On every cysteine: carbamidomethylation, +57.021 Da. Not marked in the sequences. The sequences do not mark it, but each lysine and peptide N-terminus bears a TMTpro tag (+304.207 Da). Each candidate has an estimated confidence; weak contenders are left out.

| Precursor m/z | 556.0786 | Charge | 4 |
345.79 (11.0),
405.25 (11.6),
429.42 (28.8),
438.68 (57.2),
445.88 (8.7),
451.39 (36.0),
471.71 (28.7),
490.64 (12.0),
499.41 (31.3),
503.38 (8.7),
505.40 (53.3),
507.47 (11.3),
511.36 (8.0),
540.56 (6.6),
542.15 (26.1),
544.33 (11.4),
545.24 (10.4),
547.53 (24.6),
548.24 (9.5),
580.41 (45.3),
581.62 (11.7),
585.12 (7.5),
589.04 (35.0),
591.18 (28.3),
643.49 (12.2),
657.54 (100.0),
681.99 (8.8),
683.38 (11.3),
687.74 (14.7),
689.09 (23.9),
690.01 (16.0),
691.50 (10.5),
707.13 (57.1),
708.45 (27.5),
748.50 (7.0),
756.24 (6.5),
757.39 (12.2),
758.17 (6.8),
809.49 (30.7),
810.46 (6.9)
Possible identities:
  RLTPLQYHVTQEK 0.99
Modified residues: only the fixed ones; Chemical formula: C88[13C]14H167N23[15N]4O27; Mass error: -1.0 ppm; Intensity explained: 62%; Bond coverage: 7 of 12; Species: Homo sapiens; Measured neutral mass: 2220.285 Da
Marked peaks: b8^2 at 657.54, b8^3 at 438.68, b9^2 at 707.13, b10^3 at 505.40, y2 at 580.41, y1 at 451.39, b7^2 at 589.04, y4 at 809.49, b12^3 at 591.18, y3 at 708.45, b10^2 at 757.39, y4^2 at 405.25, b6^2 at 507.47, y3-17 at 691.50, b11^3 at 548.24, b10-18^2 at 748.50, y4 iso1 at 810.46

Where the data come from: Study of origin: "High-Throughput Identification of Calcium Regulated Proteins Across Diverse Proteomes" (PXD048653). This sample is of Homo sapiens origin. Experimental condition: strain: HEK293T; material: cell lysate, soluble fraction after heating; treatment: thermal gradient 42-62 °C (PISA); fraction: 2. The enzyme used for digestion was trypsin. Spectra from Orbitrap Eclipse, fragmentation method CID. The fragment scans are low resolution (about ±0.5 m/z).